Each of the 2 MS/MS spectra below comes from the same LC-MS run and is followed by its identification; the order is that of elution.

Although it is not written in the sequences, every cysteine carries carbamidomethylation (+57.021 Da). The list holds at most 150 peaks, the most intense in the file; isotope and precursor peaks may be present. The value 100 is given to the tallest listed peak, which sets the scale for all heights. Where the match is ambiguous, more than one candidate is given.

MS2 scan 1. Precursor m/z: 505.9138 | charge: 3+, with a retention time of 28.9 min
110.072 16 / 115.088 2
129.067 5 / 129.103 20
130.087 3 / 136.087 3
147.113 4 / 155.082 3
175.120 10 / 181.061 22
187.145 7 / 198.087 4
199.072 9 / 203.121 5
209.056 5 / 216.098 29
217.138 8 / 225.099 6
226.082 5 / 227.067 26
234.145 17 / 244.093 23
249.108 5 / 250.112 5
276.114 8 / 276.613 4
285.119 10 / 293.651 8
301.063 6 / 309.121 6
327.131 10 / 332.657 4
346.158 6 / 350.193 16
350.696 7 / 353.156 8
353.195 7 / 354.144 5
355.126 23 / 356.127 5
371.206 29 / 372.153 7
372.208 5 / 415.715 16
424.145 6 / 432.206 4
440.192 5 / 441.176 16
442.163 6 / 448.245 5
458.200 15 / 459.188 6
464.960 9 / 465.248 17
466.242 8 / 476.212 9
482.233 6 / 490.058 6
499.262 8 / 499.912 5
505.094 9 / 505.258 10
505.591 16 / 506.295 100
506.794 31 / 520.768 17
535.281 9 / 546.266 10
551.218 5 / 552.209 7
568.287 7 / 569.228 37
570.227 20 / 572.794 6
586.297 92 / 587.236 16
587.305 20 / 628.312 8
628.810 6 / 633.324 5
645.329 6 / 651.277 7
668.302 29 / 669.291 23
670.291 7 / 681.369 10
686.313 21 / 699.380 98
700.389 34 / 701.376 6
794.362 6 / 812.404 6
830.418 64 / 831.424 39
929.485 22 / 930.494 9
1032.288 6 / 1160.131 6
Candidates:
  QDQSQVMLSQHSK, almost certain, 99%
Calculated mass: 1514.7147 Da
Precursor mass error: +3.2 ppm
Peak identities: 110.072: imm(H); 129.103: y1-H2O; 130.087: y1-NH3; 147.113: y1; 216.098: a2; 225.099: internal-HS; 226.082: b2-H2O; 227.067: b2-NH3; 234.145: y2; 244.093: b2; 293.651: y5^2; 350.193: y6^2; 350.696: y6^2 13C; 353.156: internal-SQH; 353.195: y3-H2O; 354.144: b3-H2O; 355.126: b3-NH3; 356.127: b3-NH3 13C; 371.206: y3; 372.153: b3; 372.208: y3 13C; 415.715: y7^2; 440.192: internal-SQHS; 441.176: b4-H2O; 442.163: b4-NH3; 459.188: b4; 465.248: y8^2; 466.242: internal-LSQH; 482.233: y4-NH3; 499.262: y4; 499.912: parent-H2O^3; 520.768: y9-NH3^2; 568.287: y5-H2O; 569.228: b5-H2O; 570.227: b5-H2O 13C; 572.794: y10^2; 586.297: y5; 587.236: b5; 587.305: y5 13C; 628.312: y11-NH3^2; 628.810: y11-NH3^2 13C; 668.302: b6-H2O; 669.291: b6-NH3; 670.291: b6-NH3 13C; 681.369: y6-H2O; 686.313: b6; 699.380: y6; 700.389: y6 13C; 812.404: y7-H2O; 830.418: y7; 831.424: y7 13C; 929.485: y8; 930.494: y8 13C

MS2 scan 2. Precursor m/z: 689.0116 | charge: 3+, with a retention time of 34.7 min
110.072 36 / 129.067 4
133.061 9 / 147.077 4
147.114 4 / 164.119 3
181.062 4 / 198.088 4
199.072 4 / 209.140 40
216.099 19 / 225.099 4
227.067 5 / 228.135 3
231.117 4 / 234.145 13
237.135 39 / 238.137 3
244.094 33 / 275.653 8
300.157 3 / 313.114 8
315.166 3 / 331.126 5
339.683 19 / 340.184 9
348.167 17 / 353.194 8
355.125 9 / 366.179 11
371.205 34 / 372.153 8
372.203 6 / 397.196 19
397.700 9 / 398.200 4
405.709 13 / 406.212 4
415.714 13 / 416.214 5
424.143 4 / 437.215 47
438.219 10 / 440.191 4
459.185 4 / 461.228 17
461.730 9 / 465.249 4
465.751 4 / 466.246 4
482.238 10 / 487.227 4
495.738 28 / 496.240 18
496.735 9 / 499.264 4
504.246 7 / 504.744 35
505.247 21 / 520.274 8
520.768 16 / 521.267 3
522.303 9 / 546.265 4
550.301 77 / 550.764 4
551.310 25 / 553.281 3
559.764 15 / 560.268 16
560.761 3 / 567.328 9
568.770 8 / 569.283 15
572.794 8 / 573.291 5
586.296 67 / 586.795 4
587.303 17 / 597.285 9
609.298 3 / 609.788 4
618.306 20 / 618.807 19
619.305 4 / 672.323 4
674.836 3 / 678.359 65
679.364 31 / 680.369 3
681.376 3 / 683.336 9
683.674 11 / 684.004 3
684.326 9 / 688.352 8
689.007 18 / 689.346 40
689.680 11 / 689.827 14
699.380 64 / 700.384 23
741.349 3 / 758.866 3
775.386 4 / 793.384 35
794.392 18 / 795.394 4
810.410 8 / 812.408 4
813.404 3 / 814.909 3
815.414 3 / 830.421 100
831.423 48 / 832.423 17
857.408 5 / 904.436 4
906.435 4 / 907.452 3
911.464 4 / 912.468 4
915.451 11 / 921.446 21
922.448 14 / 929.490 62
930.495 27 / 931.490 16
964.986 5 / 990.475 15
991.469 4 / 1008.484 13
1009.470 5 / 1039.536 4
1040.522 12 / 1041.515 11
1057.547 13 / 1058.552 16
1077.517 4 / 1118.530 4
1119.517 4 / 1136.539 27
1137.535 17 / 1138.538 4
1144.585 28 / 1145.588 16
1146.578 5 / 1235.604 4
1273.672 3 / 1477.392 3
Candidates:
  HVEALQDQSQVMLSQHSK, almost certain, 99%
Calculated mass: 2064.0058 Da
Precursor mass error: +3.5 ppm
Peak identities: 110.072: imm(H); 147.114: y1; 198.088: internal-QS-H2O; 209.140: a2; 216.099: internal-QS; 225.099: internal-HS; 228.135: internal-QV; 231.117: internal-VM; 234.145: y2; 237.135: b2; 238.137: b2 13C; 244.094: internal-QD; 275.653: b5^2; 300.157: internal-VEA; 313.114: internal-DQS-H2O; 315.166: internal-SQV; 331.126: internal-DQS; 339.683: b6^2; 340.184: b6^2 13C; 348.167: b3-H2O; 353.194: y3-H2O; 366.179: b3; 371.205: y3; 372.153: internal-QDQ; 397.196: b7^2; 397.700: b7^2 13C; 398.200: b7^2 13C2; 415.714: y7^2; 416.214: y7^2 13C; 437.215: b4; 438.219: b4 13C; 440.191: internal-SQHS; 459.185: internal-QDQS; 461.228: b8^2; 461.730: b8^2 13C; 465.249: y8^2; 465.751: y8^2 13C; 466.246: internal-LSQH; 482.238: y4-NH3; 495.738: b9-H2O^2; 496.240: b9-H2O^2 13C; 499.264: y4; 504.744: b9^2; 505.247: b9^2 13C; 520.274: y9-H2O^2; 520.768: y9-NH3^2; 521.267: y9-NH3^2 13C; 522.303: a5; 550.301: b5; 551.310: b5 13C; 559.764: b10-H2O^2; 560.268: b10-H2O^2 13C; 568.770: b10^2; 572.794: y10^2; 573.291: y10^2 13C; 586.296: y5; 587.303: y5 13C; 609.298: b11-H2O^2; 609.788: b11-NH3^2; 618.306: b11^2; 618.807: b11^2 13C; 619.305: b11^2 13C2; 678.359: b6; 679.364: b6 13C; 680.369: b6 13C2; 681.376: y6-H2O; 683.336: parent-NH3^3; 683.674: parent-NH3^3 13C; 684.004: parent-NH3^3 13C2; 689.007: parent^3; 689.346: parent^3 13C; 689.680: parent^3 13C2; 699.380: y6; 700.384: y6 13C; 793.384: b7; 794.392: b7 13C; 795.394: b7 13C2; 812.408: y7-H2O; 813.404: y7-H2O 13C; 814.909: y14^2; 815.414: y14^2 13C; 830.421: y7; 831.423: y7 13C; 832.423: y7 13C2; 906.435: y16-NH3^2; 912.468: y8-NH3; 921.446: b8; 922.448: b8 13C; 929.490: y8; 930.495: y8 13C; 931.490: y8 13C2; 990.475: b9-H2O; 1008.484: b9; 1039.536: y9-H2O; 1040.522: y9-NH3; 1057.547: y9; 1058.552: y9 13C; 1118.530: b10-H2O; 1119.517: b10-NH3; 1136.539: b10; 1137.535: b10 13C; 1138.538: b10 13C2; 1144.585: y10; 1145.588: y10 13C; 1235.604: b11

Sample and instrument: The analysed material came from Homo sapiens. The technique used to fragment the peptides was HCD.